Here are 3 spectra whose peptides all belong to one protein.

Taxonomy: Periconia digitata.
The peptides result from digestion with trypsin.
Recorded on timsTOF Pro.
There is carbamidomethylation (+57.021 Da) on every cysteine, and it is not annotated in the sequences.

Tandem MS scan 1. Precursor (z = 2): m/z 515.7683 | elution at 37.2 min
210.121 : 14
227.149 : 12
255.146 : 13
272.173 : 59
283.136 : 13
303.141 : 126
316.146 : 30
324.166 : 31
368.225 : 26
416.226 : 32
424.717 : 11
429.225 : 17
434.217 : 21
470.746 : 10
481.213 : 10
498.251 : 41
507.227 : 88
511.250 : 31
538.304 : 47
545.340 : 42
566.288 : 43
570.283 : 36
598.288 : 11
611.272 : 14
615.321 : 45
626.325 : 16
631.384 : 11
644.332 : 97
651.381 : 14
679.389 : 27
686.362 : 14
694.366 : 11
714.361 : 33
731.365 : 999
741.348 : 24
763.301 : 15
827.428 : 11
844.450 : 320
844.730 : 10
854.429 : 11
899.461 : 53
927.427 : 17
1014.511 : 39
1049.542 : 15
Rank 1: WISEVLHF - high
Annotated peaks:
y2 303.141
y3 416.226
y5 644.332
y6 731.365
y7 844.450
y5-H2O 626.325
a2 272.173
internal SEV 316.146

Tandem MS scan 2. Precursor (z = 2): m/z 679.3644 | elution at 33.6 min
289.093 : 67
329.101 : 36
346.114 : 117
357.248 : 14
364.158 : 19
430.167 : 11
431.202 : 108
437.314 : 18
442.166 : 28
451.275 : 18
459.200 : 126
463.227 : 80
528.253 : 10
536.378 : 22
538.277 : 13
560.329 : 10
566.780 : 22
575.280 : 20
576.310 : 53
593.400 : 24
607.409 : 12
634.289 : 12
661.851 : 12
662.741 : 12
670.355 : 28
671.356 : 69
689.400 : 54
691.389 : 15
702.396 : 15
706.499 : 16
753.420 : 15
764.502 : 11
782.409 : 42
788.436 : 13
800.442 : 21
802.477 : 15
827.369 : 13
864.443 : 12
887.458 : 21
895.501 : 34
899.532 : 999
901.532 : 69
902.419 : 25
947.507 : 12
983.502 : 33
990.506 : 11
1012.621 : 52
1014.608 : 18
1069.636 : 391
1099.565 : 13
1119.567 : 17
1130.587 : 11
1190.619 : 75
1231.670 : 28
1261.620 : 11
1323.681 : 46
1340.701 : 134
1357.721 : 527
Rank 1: CQGLPIILVGCK - high
Annotated peaks:
y3 364.158
y4 463.227
y5 576.310
y6 689.400
y7 802.477
y8 899.532
y9 1012.621
y10 1069.636
b2 289.093
b3 346.114
b4 459.200
b7 782.409
b8 895.501
b4-NH3 442.166
a4 431.202
precursor-H2O++ 670.355
precursor 1357.721
internal PIILV 536.378
internal PIILVG 593.400

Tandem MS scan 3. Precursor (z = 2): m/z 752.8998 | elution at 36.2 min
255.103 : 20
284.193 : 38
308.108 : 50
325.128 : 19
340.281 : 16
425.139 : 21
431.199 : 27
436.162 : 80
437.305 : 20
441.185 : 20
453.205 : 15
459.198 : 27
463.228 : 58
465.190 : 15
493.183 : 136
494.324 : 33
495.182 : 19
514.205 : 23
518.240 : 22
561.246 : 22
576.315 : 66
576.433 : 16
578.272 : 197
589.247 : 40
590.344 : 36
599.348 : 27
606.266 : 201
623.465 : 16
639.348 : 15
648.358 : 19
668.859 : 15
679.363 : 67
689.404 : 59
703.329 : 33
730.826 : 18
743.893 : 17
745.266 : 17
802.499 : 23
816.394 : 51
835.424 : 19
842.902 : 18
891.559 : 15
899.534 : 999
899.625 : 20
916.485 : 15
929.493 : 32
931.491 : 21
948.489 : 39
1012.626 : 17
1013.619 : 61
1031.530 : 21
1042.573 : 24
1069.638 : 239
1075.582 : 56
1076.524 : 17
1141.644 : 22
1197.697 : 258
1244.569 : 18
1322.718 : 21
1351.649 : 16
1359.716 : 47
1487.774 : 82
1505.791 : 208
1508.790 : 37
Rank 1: FCQGLPIILVGCK - high
Annotated peaks:
y4 463.228
y5 576.315
y6 689.404
y7 802.499
y8 899.534
y9 1012.626
y10 1069.638
y11 1197.697
y11++ 599.348
y12++ 679.363
b2 308.108
b3 436.162
b4 493.183
b5 606.266
b6 703.329
b7 816.394
b8 929.493
b9 1042.573
b10 1141.644
b5-NH3 589.247
a4 465.190
a5 578.272
precursor-H2O++ 743.893
internal CQGL 459.198

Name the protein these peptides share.
GTP-binding protein rhoA (PDIGIT_LOCUS11778, A0A9W4XXX3).

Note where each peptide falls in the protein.
WISEVLHF (193-200), FCQGLPIILVGCK (200-212), CQGLPIILVGCK (201-212).

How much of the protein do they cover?
Of 291 residues, they cover 20 (7%).